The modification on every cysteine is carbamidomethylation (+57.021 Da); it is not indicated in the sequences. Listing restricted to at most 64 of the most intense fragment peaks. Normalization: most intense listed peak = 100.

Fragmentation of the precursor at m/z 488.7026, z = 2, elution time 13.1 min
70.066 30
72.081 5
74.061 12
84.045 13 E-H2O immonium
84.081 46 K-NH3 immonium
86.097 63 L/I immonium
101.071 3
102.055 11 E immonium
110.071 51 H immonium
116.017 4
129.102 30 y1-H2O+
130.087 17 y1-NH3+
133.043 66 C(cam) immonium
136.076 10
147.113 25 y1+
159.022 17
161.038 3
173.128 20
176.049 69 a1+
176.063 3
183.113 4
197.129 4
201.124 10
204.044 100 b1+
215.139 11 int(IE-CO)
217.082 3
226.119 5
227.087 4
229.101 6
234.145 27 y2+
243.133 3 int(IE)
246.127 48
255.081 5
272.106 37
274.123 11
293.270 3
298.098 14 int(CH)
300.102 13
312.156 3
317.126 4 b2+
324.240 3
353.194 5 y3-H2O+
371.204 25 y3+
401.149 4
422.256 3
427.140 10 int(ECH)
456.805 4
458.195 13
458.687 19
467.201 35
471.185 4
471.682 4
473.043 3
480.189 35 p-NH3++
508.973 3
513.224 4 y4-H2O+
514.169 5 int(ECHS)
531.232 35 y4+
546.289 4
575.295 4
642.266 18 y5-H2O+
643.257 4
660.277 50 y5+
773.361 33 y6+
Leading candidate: [+43.0058]-CIECHSK - 99%
Formula: C37H61N13O14S2 | Mass error: +0.4 ppm | Protein's organism: Homo sapiens | Precursor neutral mass: 975.391 Da | Order taken from the database: none

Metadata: The sample was taken from Homo sapiens. The sample: strain: U2OS; treatment: untreated; time: 0 h; extract: His10-SUMO-2 conjugate purification (denaturing). Enzyme used for proteolysis: trypsin. Frag. method: HCD.